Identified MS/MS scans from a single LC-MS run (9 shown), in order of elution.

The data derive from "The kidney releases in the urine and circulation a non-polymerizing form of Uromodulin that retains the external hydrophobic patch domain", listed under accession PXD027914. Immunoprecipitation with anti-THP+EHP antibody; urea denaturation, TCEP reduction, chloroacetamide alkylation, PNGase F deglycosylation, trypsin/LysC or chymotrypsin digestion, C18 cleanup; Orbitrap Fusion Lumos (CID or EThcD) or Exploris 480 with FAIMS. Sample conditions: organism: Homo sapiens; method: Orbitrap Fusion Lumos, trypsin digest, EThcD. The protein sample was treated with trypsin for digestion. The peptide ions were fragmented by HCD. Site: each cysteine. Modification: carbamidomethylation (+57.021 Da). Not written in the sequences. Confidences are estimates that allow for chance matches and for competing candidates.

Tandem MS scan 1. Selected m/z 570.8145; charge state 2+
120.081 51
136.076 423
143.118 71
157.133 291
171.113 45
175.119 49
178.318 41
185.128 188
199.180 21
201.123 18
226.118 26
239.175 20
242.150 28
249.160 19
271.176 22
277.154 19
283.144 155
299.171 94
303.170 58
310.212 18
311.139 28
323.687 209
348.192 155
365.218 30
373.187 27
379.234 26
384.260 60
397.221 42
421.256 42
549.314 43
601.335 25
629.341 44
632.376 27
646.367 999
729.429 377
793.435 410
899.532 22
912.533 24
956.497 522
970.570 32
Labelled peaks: 175.119 (y1 +R) | 421.256 (y3 +FV) | 549.314 (y4 +Q) | 646.367 (y5 +P) | 323.687 (y5++) | 793.435 (y6 +F) | 397.221 (y6++) | 956.497 (y7 +Y) | 185.128 (b2 +AL) | 348.192 (b3 +Y) | 629.341 (y5-NH3) | 157.133 (a2) | 226.118 (int(PQ)) | 249.160 (int(LY-CO)) | 277.154 (int(LY)) | 283.144 (int(YF-CO)) | 311.139 (int(YF)) | 373.187 (int(FPQ)) | 120.081 (immonium F) | 136.076 (immonium Y)
Peptide: ALYFPQFVR (prob. 99%)
Calculated mass: 1139.6128 Da | Precursor error: +1.5 ppm

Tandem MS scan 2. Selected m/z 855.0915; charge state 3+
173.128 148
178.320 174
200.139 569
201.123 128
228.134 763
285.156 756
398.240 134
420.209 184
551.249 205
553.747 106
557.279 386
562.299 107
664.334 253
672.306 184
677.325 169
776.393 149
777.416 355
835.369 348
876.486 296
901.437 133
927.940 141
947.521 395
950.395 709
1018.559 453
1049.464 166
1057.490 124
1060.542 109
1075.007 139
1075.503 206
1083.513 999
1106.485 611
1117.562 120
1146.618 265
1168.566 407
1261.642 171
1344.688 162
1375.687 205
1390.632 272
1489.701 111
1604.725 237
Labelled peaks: 557.279 (y5) | 672.306 (y6 +D) | 835.369 (y7 +Y) | 950.395 (y8 +D) | 1049.464 (y9 +V) | 1106.485 (y10 +G) | 553.747 (y10++) | 1390.632 (y14) | 1489.701 (y15 +V) | 1604.725 (y16 +D) | 927.940 (y18++ +HI) | 1083.513 (y21++ +PVD) | 1168.566 (y23++ +GL) | 228.134 (b2 +NL) | 285.156 (b3 +G) | 398.240 (b4 +L) | 1344.688 (b14) | 1075.007 (y21-NH3++) | 664.334 (b14-NH3++) | 200.139 (a2) | 562.299 (int(PVDHI)) | 677.325 (int(PVDHID)) | 1075.503 (y21-NH3++ isotope)
Peptide: NLGLPVDHIDVGGGLGVDYDGTHSR (prob. 99%)
Calculated mass: 2562.2463 Da | Precursor error: +2.5 ppm

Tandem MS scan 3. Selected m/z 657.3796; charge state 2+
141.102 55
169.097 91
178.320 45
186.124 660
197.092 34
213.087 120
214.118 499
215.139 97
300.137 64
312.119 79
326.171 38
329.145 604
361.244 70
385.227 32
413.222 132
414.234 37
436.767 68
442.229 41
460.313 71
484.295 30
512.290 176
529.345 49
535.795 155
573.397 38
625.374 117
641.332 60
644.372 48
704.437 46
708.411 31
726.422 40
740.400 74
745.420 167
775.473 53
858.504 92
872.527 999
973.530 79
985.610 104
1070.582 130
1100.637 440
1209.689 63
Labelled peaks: 361.244 (y3 +LTK) | 460.313 (y4 +V) | 573.397 (y5 +L) | 704.437 (y6 +M) | 775.473 (y7 +A) | 872.527 (y8 +P) | 436.767 (y8++) | 985.610 (y9 +I) | 1100.637 (y10 +D) | 214.118 (b2 +NV) | 329.145 (b3 +D) | 442.229 (b4 +I) | 197.092 (b2-NH3) | 312.119 (b3-NH3) | 186.124 (a2) | 414.234 (a4) | 141.102 (int(PA-CO)) | 169.097 (int(PA)) | 215.139 (int(LT)) | 300.137 (int(PAM)) | 326.171 (int(DIP)) | 413.222 (int(IPAM)) | 512.290 (int(PAMLV)) | 625.374 (int(PAMLVL))
Peptide: NVDIPAMLVLTK (prob. 99%)
Calculated mass: 1312.7425 Da | Precursor error: +1.7 ppm

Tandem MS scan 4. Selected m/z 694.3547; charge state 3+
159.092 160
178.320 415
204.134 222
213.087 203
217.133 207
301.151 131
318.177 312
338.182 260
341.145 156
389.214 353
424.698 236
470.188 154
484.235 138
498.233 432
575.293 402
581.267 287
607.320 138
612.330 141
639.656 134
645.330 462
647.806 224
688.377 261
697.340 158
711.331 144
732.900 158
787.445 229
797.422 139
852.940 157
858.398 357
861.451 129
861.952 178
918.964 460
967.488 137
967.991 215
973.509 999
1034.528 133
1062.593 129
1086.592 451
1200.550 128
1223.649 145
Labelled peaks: 204.134 (y2 +GK) | 318.177 (y3 +N) | 389.214 (y4 +A) | 575.293 (y5 +W) | 688.377 (y6 +L) | 787.445 (y7 +V) | 973.509 (y9 +GE) | 1086.592 (y10 +L) | 1223.649 (y11 +H) | 612.330 (y11++) | 732.900 (y14++ +VAA) | 797.422 (y15++ +E) | 861.451 (y16++ +Q) | 918.964 (y17++ +D) | 967.488 (y18++ +P) | 645.330 (y18+++) | 858.398 (b8) | 498.233 (b9++ +H) | 647.806 (b12++ +LGE) | 697.340 (b13++ +V) | 301.151 (y3-NH3) | 852.940 (y16-NH3++) | 217.133 (a2) | 213.087 (int(PD)) | 341.145 (int(PDQ)) | 470.188 (int(PDQE)) | 159.092 (immonium W) | 861.952 (y16++ isotope) | 967.991 (y18++ isotope)
Peptide: FPDQEVAAHLGEVLWANGK (prob. 99%)
Calculated mass: 2080.0378 Da | Precursor error: +2.2 ppm

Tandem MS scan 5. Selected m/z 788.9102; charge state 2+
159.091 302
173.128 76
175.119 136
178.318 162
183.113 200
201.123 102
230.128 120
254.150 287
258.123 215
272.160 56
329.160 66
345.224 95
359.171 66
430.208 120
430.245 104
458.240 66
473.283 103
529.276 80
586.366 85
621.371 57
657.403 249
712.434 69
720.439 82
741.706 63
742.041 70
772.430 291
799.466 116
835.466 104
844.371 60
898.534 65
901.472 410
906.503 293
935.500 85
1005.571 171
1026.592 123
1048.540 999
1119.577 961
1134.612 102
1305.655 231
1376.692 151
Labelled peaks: 175.119 (y1 +R) | 345.224 (y3 +AV) | 473.283 (y4 +Q) | 586.366 (y5 +L) | 657.403 (y6 +A) | 772.430 (y7 +D) | 901.472 (y8 +E) | 1048.540 (y9 +F) | 1119.577 (y10 +A) | 1305.655 (y11 +W) | 1376.692 (y12 +A) | 201.123 (b2 +VT) | 272.160 (b3 +A) | 458.240 (b4 +W) | 529.276 (b5 +A) | 183.113 (b2-H2O) | 254.150 (b3-H2O) | 173.128 (a2) | 430.245 (a4) | 230.128 (int(AW-CO)) | 258.123 (int(AW)) | 329.160 (int(AWA)) | 359.171 (int(TAW)) | 430.208 (int(TAWA)) | 159.091 (immonium W)
Peptide: VTAWAFEDALQAVR (prob. 99%)
Calculated mass: 1575.8045 Da | Precursor error: +0.8 ppm
Probably mixed in: LSDQEVADVVSFIR/2 at m/z 789.41, with 621.371 (y5) | 720.439 (y6) | 835.466 (y7) | 906.503 (y8) | 1005.571 (y9) | 1134.612 (y10)

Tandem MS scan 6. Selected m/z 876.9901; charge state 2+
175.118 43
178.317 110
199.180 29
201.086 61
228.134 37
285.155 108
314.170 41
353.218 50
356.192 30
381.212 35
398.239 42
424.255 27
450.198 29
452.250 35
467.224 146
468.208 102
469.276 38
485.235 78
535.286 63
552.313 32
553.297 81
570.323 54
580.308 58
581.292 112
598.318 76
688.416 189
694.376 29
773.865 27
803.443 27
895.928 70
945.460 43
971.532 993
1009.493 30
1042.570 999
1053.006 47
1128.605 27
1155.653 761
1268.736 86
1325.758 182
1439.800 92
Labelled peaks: 175.118 (y1 +R) | 688.416 (y6) | 803.443 (y7 +D) | 971.532 (y9 +PA) | 1042.570 (y10 +A) | 1155.653 (y11 +I) | 1268.736 (y12 +L) | 1325.758 (y13 +G) | 1439.800 (y14 +N) | 201.086 (b2 +EA) | 314.170 (b3 +L) | 485.235 (b5 +NG) | 598.318 (b6 +L) | 467.224 (b5-H2O) | 468.208 (b5-NH3) | 580.308 (b6-H2O) | 581.292 (b6-NH3) | 694.376 (b7-NH3) | 570.323 (a6) | 228.134 (int(LN)) | 285.155 (int(LNG)) | 353.218 (int(IAPA)) | 356.192 (int(ALNG)) | 398.239 (int(LNGL))
Peptide: EALNGLIAPADMGLIVR (prob. 99%)
Calculated mass: 1751.9604 Da | Precursor error: +3.0 ppm

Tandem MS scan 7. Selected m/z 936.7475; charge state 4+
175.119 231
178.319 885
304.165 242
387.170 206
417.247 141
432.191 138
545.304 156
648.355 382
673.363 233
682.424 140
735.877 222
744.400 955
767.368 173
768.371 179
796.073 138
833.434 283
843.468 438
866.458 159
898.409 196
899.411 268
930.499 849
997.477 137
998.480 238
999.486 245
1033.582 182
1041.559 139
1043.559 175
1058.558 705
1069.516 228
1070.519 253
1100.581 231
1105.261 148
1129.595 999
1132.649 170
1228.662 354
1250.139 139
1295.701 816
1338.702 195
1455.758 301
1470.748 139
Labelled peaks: 175.119 (y1 +R) | 304.165 (y2 +E) | 417.247 (y3 +L) | 545.304 (y4 +Q) | 673.363 (y5 +Q) | 744.400 (y6 +A) | 843.468 (y7 +V) | 930.499 (y8 +S) | 1058.558 (y9 +Q) | 1129.595 (y10 +A) | 1228.662 (y11 +V) | 432.191 (b4) | 1455.758 (y13-NH3) | 1041.559 (b18-H2O++) | 1250.139 (b22-NH3++)
Peptide: QM(+15.99)GVPVHINIEEIRKPELDGMLVAQSVAQQLER (prob. 85%) or QMGVPVHINIEEIRKPELDGM(+15.99)LVAQSVAQQLER (prob. 5%)
The peaks do not settle the modification site.
Calculated mass: 3742.9498 Da | Precursor error: +2.9 ppm

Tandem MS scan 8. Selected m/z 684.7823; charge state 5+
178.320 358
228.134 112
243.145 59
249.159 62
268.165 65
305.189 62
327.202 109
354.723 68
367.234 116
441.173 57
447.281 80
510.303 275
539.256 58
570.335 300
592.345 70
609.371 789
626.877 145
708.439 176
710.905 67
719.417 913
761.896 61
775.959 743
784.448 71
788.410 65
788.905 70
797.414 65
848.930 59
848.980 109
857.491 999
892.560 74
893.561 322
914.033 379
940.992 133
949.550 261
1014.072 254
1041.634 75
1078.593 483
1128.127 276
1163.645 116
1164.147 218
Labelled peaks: 570.335 (y10++) | 626.877 (y11++ +I) | 719.417 (y13++ +AN) | 775.959 (y14++ +L) | 857.491 (y15++ +Y) | 914.033 (y16++ +L) | 949.550 (y17++ +A) | 1014.072 (y18++ +E) | 1078.593 (y19++ +E) | 1128.127 (y20++ +V) | 1163.645 (y21++ +A) | 243.145 (b2 +NK) | 510.303 (b5 +PVA) | 609.371 (b6 +V) | 305.189 (b6++) | 708.439 (b7 +V) | 354.723 (b7++) | 761.896 (b16++) | 797.414 (b17++ +A) | 710.905 (y13-NH3++) | 848.980 (y15-NH3++) | 592.345 (b6-NH3) | 788.410 (b17-H2O++) | 788.905 (b17-NH3++) | 228.134 (int(NI)) | 268.165 (int(PVA)) | 327.202 (int(AVVG)) | 367.234 (int(PVAV)) | 1164.147 (y21++ isotope)
Peptide: NKPVAVVGGGNTAVEEALYLANIASTVTLVHRR (prob. 90%)
Calculated mass: 3418.8685 Da | Precursor error: +1.9 ppm

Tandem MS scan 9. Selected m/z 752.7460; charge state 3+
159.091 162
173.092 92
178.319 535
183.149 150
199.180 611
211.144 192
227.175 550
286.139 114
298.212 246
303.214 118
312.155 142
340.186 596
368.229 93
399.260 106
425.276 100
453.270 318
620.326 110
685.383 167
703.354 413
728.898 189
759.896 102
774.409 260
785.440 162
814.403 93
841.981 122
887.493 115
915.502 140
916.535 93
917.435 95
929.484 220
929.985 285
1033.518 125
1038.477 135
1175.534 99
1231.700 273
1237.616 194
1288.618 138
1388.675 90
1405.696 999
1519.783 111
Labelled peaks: 368.229 (y3 +HLV) | 1033.518 (y8) | 1237.616 (y10 +GF) | 1405.696 (y12 +PA) | 703.354 (y12++) | 759.896 (y13++ +L) | 929.484 (y16++ +PLE) | 227.175 (b2 +LL) | 298.212 (b3 +A) | 399.260 (b4 +T) | 1388.675 (y12-NH3) | 199.180 (a2) | 173.092 (int(AT)) | 183.149 (int(PL-CO)) | 211.144 (int(PL)) | 340.186 (int(PLE)) | 453.270 (int(PLEL)) | 159.091 (immonium W) | 929.985 (y16++ isotope)
Peptide: LLATPLELPAGFWDNHLHLV (prob. 90%)
Calculated mass: 2255.2103 Da | Precursor error: +2.6 ppm